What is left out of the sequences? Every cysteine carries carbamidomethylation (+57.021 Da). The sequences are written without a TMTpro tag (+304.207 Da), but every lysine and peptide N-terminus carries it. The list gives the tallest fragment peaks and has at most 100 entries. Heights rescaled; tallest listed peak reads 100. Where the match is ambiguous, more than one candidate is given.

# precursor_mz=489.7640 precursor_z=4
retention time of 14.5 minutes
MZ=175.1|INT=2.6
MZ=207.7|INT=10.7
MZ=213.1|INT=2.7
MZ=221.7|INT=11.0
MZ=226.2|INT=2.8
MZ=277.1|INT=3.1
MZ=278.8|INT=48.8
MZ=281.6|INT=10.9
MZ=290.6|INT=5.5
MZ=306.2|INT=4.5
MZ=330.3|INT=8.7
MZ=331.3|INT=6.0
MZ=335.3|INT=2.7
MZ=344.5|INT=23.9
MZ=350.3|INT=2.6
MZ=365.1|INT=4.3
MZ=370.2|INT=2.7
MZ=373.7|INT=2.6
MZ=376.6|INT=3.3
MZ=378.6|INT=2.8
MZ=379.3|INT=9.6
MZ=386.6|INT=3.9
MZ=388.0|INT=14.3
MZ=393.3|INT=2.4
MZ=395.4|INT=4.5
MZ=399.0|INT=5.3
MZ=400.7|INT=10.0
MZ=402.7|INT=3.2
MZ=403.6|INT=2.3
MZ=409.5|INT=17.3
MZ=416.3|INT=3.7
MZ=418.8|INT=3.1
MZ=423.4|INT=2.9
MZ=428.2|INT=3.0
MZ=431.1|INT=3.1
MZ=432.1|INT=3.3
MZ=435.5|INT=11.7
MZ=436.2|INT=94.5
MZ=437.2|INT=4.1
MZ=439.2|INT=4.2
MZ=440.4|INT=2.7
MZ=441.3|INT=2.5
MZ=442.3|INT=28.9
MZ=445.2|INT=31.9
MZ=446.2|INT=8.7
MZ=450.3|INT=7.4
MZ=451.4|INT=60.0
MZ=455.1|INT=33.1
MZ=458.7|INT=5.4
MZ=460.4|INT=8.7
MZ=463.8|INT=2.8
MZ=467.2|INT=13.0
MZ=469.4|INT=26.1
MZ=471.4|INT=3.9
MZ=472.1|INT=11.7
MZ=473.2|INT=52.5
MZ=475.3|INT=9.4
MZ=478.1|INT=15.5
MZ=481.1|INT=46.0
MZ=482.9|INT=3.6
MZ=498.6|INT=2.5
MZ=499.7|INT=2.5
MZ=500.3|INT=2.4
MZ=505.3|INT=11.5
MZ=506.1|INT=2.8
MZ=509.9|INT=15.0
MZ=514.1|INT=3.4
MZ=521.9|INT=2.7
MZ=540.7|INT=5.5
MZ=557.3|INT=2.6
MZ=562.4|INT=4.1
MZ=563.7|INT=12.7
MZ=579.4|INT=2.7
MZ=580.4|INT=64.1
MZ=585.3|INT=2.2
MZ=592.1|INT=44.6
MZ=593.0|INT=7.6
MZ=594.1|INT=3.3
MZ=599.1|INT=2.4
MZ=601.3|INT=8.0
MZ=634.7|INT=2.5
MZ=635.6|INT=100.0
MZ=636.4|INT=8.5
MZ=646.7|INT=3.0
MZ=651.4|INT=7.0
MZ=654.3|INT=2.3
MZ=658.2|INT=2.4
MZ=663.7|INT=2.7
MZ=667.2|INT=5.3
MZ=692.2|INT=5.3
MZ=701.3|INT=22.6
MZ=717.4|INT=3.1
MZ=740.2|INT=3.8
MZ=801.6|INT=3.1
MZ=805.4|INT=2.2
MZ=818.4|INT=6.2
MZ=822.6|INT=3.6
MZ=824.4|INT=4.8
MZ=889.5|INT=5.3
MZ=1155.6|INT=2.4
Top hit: HNMSGGEFQGKR
Match probability: 0.90
Close rivals: none close
Formula: C71[13C]14H136N22[15N]4O24S; Theoretical neutral mass: 1955.0293 Da; Matched intensity: 38%; Cleavages seen: 7 of 11; Measured neutral mass: 1955.027 Da; Stretches of unproven order: E7-K11
Fragment assignments: 175.1 is y1, 221.7 is b1²⁺, 278.8 is b2²⁺, 344.5 is b3²⁺, 388.0 is b4²⁺, 436.2 is b6-H2O²⁺ or b6-NH3²⁺, 442.3 is b1, 445.2 is b6²⁺, 563.7 is y7²⁺, 592.1 is y8²⁺, 635.6 is y9²⁺, 701.3 is y10²⁺

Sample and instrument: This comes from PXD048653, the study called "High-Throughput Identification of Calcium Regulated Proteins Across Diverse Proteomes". Taxon: Homo sapiens. Conditions of this sample: strain: HEK293T; material: cell lysate, soluble fraction after heating; treatment: thermal gradient 42-62 °C (PISA); fraction: 3. Peptides were produced with trypsin as the protease. Instrument: Orbitrap Eclipse; fragmentation: CID. Fragments were measured at unit resolution, so match them within 0.5 m/z.